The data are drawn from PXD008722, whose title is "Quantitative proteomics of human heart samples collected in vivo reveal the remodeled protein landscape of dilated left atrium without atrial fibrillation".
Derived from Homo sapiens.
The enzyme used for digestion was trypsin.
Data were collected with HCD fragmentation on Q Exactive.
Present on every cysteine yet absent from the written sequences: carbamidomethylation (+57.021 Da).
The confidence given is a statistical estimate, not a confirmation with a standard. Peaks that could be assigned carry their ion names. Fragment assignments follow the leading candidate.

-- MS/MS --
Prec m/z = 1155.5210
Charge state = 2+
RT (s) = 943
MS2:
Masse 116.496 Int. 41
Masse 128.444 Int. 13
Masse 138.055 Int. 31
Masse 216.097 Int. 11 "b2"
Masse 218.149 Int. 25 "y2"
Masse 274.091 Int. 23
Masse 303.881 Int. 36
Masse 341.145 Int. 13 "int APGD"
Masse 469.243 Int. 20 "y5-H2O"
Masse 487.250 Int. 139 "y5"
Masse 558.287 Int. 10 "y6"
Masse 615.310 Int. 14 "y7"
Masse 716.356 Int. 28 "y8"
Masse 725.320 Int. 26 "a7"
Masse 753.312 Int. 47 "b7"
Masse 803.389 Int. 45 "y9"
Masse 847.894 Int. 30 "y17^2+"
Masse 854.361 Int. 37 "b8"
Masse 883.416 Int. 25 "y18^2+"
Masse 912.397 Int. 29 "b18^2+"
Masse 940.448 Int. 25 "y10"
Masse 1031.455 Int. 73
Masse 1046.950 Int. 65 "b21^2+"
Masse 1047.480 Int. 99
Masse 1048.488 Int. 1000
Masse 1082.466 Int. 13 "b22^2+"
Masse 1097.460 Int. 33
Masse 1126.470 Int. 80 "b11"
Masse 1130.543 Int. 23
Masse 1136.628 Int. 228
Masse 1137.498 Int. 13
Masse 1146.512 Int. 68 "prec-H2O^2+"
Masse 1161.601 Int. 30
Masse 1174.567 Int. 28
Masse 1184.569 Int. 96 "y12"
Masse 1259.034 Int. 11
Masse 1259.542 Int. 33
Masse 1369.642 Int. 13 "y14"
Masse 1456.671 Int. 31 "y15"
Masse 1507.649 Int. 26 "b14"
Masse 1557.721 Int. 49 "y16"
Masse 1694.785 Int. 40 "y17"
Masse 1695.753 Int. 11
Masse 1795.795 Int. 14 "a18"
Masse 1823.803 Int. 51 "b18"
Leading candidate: SQEEAAHTSGQPFHSTGAPGDAK [confident, 99%]
Chemical formula: C96H144N30O37 | Monoisotopic mass: 2309.0309 Da | Error: -1.5 ppm | Intensity explained: 38% | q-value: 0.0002 | Protein: Sickle tail protein homolog (KIAA1217, Q5T5P2) | Taxon: Homo sapiens | Order not shown by the fragments: S1-Q2, E3-A5, G10-Q11, P12-F13, P19-D21